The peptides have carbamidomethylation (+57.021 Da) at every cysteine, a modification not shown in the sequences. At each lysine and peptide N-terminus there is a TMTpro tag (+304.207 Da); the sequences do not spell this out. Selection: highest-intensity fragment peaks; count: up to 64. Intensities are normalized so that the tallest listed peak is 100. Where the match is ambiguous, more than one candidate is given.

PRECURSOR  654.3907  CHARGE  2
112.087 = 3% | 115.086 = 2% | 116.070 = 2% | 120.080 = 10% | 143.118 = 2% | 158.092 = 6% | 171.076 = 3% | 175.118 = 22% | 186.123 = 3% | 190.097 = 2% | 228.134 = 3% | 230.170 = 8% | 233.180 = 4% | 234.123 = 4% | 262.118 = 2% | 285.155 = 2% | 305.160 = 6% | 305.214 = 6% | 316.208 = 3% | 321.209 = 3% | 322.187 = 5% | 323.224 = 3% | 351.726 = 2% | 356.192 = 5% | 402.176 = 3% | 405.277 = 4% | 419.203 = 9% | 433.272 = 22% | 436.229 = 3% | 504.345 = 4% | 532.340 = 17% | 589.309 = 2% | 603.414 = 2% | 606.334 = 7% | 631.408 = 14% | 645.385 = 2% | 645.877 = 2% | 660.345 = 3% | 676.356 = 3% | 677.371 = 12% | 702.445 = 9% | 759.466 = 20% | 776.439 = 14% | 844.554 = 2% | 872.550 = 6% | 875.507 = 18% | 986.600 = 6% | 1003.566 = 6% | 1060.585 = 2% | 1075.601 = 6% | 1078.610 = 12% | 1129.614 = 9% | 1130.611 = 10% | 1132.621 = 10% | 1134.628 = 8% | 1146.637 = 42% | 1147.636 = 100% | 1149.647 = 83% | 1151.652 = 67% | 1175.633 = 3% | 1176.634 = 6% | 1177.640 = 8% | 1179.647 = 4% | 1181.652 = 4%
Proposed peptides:
1. QVVAGLNFR [very high]
Calculated mass: 1306.7682 Da | Error: -1.0 ppm | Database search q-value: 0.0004 | Protein's organism: Homo sapiens | Neutral mass: 1306.767 Da | Order taken from the database: none
Peak assignments:
- 433.272: b1
- 175.118: y1
- 759.466: b5
- 875.507: y8
- 532.340: b2
- 631.408: b3
- 776.439: y7
- 677.371: y6
- 120.080: immonium F
- 419.203: y3-17
- 702.445: b4
- 606.334: y5
- 305.160: y2-17
- 986.600: b7
- 872.550: b6
- 305.214: tag ion
- 158.092: y1-17
- 322.187: y2
- 356.192: internal-AGLN
- 405.277: a1
- 504.345: a2
- 660.345: y6-17
- 436.229: y3
- 112.087: immonium R-17
- 228.134: internal-VAG
- 844.554: a6
- 645.385: prec-18^2+
- 645.877: prec-17^2+
- 603.414: a3
- 589.309: y5-17
- 285.155: internal-GLN

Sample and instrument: The specimen is from Homo sapiens. Digestion protease: trypsin. Spectra from Orbitrap Exploris 480, fragmentation method HCD.